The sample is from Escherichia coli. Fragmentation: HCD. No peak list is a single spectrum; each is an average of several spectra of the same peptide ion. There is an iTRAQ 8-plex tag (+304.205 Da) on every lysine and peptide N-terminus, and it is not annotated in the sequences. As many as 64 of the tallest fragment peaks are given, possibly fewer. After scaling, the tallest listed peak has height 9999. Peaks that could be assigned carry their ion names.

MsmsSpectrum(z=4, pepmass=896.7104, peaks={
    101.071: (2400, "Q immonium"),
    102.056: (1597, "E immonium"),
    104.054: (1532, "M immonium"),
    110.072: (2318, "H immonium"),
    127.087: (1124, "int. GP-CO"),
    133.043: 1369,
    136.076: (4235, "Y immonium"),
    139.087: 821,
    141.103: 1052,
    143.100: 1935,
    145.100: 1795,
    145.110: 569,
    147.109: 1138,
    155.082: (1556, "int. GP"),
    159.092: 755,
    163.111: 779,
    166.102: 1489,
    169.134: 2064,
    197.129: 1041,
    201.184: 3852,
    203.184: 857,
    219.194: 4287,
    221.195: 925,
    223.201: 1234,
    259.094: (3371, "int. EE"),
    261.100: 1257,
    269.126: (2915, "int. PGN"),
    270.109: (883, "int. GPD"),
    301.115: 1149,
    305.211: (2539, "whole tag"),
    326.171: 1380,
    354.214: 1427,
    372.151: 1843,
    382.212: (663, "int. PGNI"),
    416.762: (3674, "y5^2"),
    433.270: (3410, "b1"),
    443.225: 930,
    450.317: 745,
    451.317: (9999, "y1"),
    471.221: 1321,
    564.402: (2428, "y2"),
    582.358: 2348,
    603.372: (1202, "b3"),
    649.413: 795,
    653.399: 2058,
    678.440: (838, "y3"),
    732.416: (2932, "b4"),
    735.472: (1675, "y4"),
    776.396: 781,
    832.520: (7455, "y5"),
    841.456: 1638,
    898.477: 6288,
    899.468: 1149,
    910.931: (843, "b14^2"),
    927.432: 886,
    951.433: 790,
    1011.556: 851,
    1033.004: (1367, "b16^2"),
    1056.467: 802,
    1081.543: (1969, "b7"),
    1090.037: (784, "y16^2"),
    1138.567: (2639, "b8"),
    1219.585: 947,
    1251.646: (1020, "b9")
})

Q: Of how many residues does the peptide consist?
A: 27 amino acid residues.

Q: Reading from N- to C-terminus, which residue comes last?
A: Lysine (K).

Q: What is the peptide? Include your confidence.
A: QVAEYADGIGPDYHMLIEETSQPGNIK
Certainty: 99%

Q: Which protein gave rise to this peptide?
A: Glycerophosphodiester phosphodiesterase, periplasmic (glpQ, P09394), residues 269 to 295.

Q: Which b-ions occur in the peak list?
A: b1, b3, b4, b7, b8, b9, b14 and b16.